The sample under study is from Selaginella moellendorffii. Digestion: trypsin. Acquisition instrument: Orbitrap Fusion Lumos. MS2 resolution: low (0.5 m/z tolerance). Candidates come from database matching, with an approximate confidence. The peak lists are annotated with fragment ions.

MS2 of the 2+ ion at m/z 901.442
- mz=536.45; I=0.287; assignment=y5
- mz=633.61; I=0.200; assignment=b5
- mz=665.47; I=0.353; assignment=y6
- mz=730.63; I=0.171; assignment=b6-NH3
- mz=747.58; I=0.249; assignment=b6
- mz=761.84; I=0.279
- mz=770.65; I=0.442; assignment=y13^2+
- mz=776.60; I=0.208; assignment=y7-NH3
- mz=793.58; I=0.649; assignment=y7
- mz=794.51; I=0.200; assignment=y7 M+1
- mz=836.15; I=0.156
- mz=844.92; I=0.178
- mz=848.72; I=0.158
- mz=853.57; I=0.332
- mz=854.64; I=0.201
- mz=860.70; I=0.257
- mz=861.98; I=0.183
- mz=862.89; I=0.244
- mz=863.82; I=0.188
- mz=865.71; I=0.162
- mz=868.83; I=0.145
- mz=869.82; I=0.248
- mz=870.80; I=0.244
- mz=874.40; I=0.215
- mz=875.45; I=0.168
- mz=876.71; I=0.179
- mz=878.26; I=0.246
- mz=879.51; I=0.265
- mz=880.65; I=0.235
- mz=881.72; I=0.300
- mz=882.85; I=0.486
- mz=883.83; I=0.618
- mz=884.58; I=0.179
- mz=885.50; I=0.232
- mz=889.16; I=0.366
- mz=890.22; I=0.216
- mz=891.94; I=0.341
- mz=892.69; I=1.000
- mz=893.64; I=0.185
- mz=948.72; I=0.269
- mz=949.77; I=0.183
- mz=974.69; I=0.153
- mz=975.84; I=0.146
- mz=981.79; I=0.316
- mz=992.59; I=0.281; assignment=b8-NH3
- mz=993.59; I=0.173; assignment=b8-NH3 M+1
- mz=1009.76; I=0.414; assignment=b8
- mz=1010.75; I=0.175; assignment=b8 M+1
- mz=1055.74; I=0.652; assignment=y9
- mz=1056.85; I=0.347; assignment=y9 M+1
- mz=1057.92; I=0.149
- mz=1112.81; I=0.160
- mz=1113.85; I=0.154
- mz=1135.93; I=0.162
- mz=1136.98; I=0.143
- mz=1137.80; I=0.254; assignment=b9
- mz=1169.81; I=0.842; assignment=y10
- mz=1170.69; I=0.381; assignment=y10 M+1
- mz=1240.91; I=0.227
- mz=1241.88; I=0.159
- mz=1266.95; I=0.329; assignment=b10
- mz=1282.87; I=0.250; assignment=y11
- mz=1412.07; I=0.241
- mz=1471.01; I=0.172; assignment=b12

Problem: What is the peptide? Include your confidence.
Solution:
1. VYQELNYVQEGFNAK [high, 99%]

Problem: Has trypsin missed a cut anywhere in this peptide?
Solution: It has none.

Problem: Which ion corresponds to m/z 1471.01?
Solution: The identity of the m/z 1471.01 peak is b12: the first 12 residues (VYQELNYVQEGF), charge 1+.